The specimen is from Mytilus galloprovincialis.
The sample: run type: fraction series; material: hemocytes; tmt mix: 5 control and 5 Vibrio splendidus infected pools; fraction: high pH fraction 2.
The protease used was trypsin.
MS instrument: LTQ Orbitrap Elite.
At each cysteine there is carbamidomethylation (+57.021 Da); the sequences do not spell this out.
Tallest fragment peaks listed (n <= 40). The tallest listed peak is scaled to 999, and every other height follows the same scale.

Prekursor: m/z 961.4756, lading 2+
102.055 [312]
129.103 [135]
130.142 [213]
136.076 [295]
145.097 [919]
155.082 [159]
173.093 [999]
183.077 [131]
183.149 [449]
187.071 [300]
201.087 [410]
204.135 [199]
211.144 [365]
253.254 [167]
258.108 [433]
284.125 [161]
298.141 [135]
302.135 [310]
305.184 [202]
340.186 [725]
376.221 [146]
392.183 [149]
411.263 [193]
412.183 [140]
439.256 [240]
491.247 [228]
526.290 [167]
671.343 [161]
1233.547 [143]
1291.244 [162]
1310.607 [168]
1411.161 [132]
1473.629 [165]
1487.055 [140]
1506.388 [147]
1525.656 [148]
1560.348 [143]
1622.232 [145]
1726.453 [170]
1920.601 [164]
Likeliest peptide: TAEAGEAPLEVSYIDATGK
Reliability: fairly high
Modifications: none | Chemical formula: C83H132N20O32 | Precursor mass error: +2.6 ppm | Intensity explained: 59% | Bond coverage: 6 of 18 | From protein: Calponin-homology (CH) domain-containing protein (MGAL_10B092334B, A0A8B6CEG0) | Location: 1607-1625 | Measured neutral mass: 1920.937 Da
Annotated peaks:
immonium E: 102.055
y1-18: 129.103
immonium Y: 136.076
a2: 145.097
b2-18: 155.082
b2: 173.093
y2: 204.135
internal EAG: 258.108
b3-18: 284.125
internal EAP: 298.141
b3: 302.135
y3: 305.184
internal PLE: 340.186
y4: 376.221
internal YID: 392.183
b5-18: 412.183
internal PLEV: 439.256
y5: 491.247
internal PLEVS: 526.290